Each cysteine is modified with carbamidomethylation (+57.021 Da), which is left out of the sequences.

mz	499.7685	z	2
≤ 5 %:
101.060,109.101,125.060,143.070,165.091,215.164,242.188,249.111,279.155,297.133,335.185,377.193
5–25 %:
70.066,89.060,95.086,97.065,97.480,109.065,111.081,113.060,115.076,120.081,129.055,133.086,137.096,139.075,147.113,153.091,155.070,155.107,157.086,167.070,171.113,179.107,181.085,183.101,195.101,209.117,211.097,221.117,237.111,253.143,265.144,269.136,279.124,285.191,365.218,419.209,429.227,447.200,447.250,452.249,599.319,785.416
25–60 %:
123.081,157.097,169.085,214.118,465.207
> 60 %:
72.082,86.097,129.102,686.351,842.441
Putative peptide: [Carbamyl]-LGVSFSFAK, probability 0.99
Precursor error: -0.8 ppm; Intensity explained: 56%; Cleavages seen: 7 of 8; Protein match: G patch domain-containing protein 8 (GPATCH8, Q9UKJ3); Taxon: Homo sapiens; Measured neutral mass: 997.522 Da
Identified fragments: 72.082 imm. V | 86.097 imm. L/I | 120.081 imm. F | 129.102 a1 | 147.113 y1 | 157.097 b1 | 214.118 b2 | 285.191 a3 | 365.218 y3 | 452.249 y4 | 599.319 y5 | 686.351 y6 | 785.416 y7 | 842.441 y8

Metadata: Organism: Homo sapiens. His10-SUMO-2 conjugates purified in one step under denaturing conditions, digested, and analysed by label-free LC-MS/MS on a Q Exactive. The digesting enzyme was trypsin. Acquired with HCD fragmentation.